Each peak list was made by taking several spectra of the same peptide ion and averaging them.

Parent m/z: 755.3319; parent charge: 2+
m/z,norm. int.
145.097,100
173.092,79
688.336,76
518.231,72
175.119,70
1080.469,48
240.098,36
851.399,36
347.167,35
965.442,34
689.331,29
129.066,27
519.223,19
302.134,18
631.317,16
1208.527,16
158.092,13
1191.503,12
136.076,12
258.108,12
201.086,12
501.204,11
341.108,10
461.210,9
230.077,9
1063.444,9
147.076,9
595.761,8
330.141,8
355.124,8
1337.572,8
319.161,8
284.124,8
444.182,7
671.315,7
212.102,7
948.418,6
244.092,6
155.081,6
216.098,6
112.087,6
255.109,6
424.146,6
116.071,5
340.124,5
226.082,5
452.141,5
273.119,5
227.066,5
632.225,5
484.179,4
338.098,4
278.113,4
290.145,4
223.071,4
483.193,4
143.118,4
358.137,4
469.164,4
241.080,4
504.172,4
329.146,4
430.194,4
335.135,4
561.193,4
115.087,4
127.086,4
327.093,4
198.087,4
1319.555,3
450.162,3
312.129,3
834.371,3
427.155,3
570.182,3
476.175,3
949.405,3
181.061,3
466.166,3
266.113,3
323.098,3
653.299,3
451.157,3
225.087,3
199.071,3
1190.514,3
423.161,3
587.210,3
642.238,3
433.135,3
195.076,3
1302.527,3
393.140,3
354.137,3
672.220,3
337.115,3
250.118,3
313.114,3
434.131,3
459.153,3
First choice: TAEQN(deam)NYGIGNGDR [highly likely] / TAEQNN(deam)YGIGNGDR [less likely]
The fragments leave the site open.
Theoretical neutral mass: 1508.6492 Da
Residues the ladder does not order: T1-A2
Labelled peaks for the first candidate:
imm R-NH3	112.087
imm Y	136.076
a2	145.097
b2-H2O	155.081
y1-NH3	158.092
b2	173.092
y1	175.119
int. AE	201.086
int. QN(deam)-CO	216.098
int. N(deam)N	230.077
int. EQ-H2O	240.098
int. QN(deam)	244.092
int. NY-CO	250.118
int. EQ	258.108
y2-NH3	273.119
int. NY	278.113
b3-H2O	284.124
y2	290.145
b3	302.134
int. AEQ	329.146
y3-NH3	330.141
int. NYG	335.135
y3	347.167
int. QN(deam)N	358.137
int. N(deam)NY	393.140
b4	430.194
y4-NH3	444.182
int. N(deam)NYG	450.162
y4	461.210
y5-NH3	501.204
y5	518.231
y11-H2O²⁺	595.761
y6	631.317
b6-NH3	642.238
y7-NH3	671.315
y7	688.336
y7 M+1	689.331
y8-NH3	834.371
y8	851.399
y9-NH3	948.418
y9	965.442
y10-NH3	1063.444
y10	1080.469
y11-H2O	1190.514
y11-NH3	1191.503
y11	1208.527
y12-H2O	1319.555
y12	1337.572

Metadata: Source species: Escherichia coli. Fragmentation type: HCD.